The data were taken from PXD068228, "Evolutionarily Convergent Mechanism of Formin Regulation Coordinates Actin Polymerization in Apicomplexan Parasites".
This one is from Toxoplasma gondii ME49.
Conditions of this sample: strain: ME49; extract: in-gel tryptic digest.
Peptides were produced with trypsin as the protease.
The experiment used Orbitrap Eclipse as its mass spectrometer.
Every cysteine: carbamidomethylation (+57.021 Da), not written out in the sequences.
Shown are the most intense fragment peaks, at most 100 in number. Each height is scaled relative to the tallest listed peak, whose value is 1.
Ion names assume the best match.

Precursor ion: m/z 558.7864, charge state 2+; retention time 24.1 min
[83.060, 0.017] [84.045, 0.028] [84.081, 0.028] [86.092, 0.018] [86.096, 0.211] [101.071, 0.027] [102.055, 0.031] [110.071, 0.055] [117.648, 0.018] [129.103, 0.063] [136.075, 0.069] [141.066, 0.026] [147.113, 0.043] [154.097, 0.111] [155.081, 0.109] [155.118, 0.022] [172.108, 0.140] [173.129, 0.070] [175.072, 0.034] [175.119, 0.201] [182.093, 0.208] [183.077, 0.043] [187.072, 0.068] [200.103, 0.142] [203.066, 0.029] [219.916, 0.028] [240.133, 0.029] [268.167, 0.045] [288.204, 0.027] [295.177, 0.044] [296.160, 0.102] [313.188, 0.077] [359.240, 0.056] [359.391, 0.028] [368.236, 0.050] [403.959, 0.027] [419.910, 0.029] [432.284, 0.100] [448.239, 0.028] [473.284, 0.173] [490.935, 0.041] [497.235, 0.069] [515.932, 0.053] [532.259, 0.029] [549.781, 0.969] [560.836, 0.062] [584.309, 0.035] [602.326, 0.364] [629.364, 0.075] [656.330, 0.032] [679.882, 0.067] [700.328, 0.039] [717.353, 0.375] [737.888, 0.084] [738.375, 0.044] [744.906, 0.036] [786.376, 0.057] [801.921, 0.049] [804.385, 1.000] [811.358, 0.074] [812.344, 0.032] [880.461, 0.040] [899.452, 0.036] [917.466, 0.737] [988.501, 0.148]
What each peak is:
175.12,y1 +R
288.20,y2 +I
359.24,y3 +A
473.28,y4 +N
602.33,y5 +E
717.35,y6 +D
804.39,y7 +S
917.47,y8 +L
988.50,y9 +A
200.10,b2 +QA
313.19,b3 +L
584.31,y5-H2O
700.33,y6-NH3
786.38,y7-H2O
899.45,y8-H2O
182.09,b2-H2O
183.08,b2-NH3
295.18,b3-H2O
296.16,b3-NH3
497.24,b5-H2O
811.36,b8-H2O
812.34,b8-NH3
101.07,a1
172.11,a2
549.78,prec-H2O 2+
175.07,SD-CO internal
203.07,SD internal
84.05,E-H2O immonium
86.10,L/I immonium
102.06,E immonium
Call: QALSDENAIR (99%)
Modifications: none
Formula: C45H77N15O18
Precursor mass error: +1.0 ppm
Matched intensity: 76%
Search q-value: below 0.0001
From protein: N-acetylgalactosaminide beta-1,3-galactosyltransferase (TGME49_239752, S8FAQ9)
Location: 569-578
Protein's organism: Toxoplasma gondii
Order not shown by the fragments: none